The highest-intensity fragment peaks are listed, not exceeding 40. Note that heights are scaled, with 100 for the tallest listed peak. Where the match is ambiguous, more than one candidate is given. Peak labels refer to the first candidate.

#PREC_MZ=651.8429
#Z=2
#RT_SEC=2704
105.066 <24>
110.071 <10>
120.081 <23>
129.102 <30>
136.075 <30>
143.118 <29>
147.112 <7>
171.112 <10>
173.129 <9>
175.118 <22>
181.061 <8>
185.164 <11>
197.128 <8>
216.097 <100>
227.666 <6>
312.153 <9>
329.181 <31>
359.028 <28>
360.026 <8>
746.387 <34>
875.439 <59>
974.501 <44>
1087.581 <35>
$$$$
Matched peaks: 175.118 (y1 +R), 746.387 (y6), 875.439 (y7 +E), 974.501 (y8 +V), 1087.581 (y9 +L), 216.097 (b2 +SQ), 329.181 (b3 +L), 312.153 (b3-NH3), 143.118 (internal GL-CO), 171.112 (internal GL)
Peptide call: SQLVEGLQSWR, high
Elemental formula: C57H91N17O18 | Error: -1.2 ppm | Intensity explained: 65% | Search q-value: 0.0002 | Protein: Phosphatidylserine decarboxylase proenzyme 2 (PSD2, P53037) | Location: 691-701 | Organism: Saccharomyces cerevisiae

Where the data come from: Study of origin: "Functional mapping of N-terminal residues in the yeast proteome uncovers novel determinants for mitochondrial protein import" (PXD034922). The sample originates from Saccharomyces cerevisiae. The study tests whether N-terminal acetyltransferases NatA, NatB and NatC bind translating ribosomes that make specific sets of proteins, especially mitochondrial precursors for NatC. Protein A-tagged catalytic subunits (Ard1p, Nat3p, Mak3p) were immunoprecipitated by selective translating ribosome affinity purification, with an untagged strain as control. Co-purified proteins were identified by label-free LC-MS/MS in two independent experiments. Experimental condition: strain: BY4741; material: cells; genotype: ARD1-protein A tagged; treatment: bait Ard1p (NatA); extract: IgG affinity purification of translating ribosomes (sel-TRAP). The peptides come from proteins digested with trypsin. Instrument: Q Exactive (fragmentation by HCD).